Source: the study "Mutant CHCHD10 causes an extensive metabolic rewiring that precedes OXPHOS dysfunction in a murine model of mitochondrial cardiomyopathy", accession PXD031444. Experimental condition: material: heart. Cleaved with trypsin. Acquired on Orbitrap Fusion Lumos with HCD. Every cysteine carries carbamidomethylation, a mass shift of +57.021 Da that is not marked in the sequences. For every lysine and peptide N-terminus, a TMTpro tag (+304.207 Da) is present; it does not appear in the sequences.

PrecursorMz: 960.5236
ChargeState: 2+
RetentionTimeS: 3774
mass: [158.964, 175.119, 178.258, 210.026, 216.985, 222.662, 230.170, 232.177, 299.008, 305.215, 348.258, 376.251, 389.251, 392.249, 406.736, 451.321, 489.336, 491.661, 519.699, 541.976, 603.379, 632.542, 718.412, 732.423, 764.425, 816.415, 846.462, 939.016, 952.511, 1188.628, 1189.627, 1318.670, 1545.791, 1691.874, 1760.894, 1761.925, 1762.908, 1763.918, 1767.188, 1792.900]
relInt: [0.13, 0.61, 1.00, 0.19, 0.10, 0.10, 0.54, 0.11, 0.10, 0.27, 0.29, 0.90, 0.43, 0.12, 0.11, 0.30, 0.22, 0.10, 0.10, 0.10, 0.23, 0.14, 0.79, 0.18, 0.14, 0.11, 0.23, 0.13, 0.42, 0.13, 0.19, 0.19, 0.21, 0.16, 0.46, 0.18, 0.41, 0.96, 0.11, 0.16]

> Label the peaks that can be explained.
y1 +R = 175.119, y3 +TI = 389.251, y6 +TVE = 718.412, y10 = 1188.628, b1 +A = 376.251, b2 +L = 489.336, b3 +N = 603.379, b4 +E = 732.423, b5 +N = 846.462, y7-NH3 = 816.415, a1 = 348.258, whole tag = 305.215, y10 iso1 = 1189.627

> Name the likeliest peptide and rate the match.
1. ALNENLQDTVETIR	99%

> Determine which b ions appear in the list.
b1, b2, b3, b4 and b5.

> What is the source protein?
Protein mono-ADP-ribosyltransferase PARP4 (Parp4, E9PYK3), residues 753 to 766.

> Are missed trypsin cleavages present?
It has none.

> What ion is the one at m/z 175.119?
mz=175.119; ion=y1; description=the last residue (R), charge 1+